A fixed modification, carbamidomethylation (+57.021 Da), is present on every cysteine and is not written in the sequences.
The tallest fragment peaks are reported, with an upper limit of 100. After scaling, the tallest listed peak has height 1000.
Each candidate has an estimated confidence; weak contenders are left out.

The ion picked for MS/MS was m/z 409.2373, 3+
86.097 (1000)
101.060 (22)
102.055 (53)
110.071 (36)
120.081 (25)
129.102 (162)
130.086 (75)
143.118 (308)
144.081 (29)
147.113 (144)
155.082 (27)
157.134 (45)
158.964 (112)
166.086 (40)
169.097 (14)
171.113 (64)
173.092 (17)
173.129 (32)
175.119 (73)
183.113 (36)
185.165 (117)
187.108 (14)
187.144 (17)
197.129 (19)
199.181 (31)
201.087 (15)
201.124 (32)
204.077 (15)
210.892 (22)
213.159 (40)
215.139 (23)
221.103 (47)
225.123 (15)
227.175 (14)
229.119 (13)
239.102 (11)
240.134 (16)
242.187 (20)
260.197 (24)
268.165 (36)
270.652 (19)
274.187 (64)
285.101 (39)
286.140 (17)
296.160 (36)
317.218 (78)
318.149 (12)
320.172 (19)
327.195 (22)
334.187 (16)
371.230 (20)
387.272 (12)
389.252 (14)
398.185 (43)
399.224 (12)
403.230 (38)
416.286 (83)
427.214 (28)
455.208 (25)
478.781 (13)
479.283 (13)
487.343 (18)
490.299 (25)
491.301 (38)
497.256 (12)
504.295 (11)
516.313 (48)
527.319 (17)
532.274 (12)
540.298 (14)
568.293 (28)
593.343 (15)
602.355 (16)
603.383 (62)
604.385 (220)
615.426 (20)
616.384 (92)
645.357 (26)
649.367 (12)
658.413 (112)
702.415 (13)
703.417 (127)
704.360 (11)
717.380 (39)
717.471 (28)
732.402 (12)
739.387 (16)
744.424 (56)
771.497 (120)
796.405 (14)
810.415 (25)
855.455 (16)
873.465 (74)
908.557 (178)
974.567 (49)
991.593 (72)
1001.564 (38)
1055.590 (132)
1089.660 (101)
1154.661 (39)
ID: AVM[+15.9949]HLLEVGIK 0.99
PTMs: oxidation on M3
Monoisotopic mass: 1224.6900 Da
Precursor error: +0.0 ppm
Taxon: Candidatus Nitrosocaldus
Peak annotations: 86.10 immonium L/I, 102.06 immonium E, 110.07 immonium H, 129.10 y1-H2O, 130.09 y1-NH3, 143.12 a2, 147.11 y1, 171.11 b2, 199.18 internal-LL-CO, 201.12 internal-EV-CO, 227.18 internal-LL, 229.12 internal-EV, 242.19 y2-H2O, 260.20 y2, 285.10 internal-M[+15.9949]H, 286.14 internal-EVG, 317.22 y3, 318.15 b3, 398.19 internal-M[+15.9949]HL, 399.22 internal-LEVG, 403.23 precursor-H2O+++, 416.29 y4, 427.21 a4, 455.21 b4, 497.26 internal-VM[+15.9949]HL, 504.30 b5-CH4SO, 527.32 y5-H2O, 540.30 b10++, 568.29 b5, 658.41 y6, 771.50 y7, 810.42 b7, 908.56 y8, 991.59 y9-CH4SO, 1055.59 y9, 1154.66 y10

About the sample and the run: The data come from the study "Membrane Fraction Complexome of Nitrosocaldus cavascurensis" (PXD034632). The sample material stems from Candidatus Nitrosocaldus cavascurensis. The sample: material: cell membrane fraction; medium: freshwater medium with 1 mM ammonium chloride and 1 mM pyruvate; setting: bioreactor batch culture at 68 °C, pH 7.0; extract: n-dodecyl-beta-D-maltoside solubilized membrane proteins, blue-native PAGE gel bands. Digestion was done with trypsin. Instrument for these spectra: Q Exactive HF. Processing: isotope clusters collapsed and converted to charge 1; other peaks left as measured.